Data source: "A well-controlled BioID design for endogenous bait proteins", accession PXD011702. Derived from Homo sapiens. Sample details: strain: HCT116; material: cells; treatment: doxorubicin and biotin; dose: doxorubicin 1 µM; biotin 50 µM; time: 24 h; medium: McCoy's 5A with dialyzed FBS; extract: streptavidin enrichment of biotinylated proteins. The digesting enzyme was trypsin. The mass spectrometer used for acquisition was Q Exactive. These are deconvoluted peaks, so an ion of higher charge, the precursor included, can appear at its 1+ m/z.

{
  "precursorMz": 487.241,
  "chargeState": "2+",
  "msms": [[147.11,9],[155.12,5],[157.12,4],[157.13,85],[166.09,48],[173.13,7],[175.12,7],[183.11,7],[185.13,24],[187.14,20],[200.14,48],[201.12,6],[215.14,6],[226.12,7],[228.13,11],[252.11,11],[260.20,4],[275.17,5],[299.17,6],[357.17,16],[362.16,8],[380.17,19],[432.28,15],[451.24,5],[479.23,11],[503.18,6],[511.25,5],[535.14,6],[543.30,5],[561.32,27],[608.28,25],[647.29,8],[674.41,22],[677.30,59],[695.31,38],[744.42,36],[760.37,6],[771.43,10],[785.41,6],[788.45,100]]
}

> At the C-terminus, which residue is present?
F (phenylalanine).

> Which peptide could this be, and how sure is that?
{"HNQVESIF": 0.99}

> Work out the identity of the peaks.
{"677.30": "b6-18", "166.09": "y1", "695.31": "b6", "608.28": "b5", "380.17": "b3", "357.17": "internal QVE", "252.11": "b2", "479.23": "b4", "362.16": "b3-18", "451.24": "a4"}

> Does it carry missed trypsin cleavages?
Missed sites: 0.

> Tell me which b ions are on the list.
b2, b3, b4, b5 and b6.

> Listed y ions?
y1.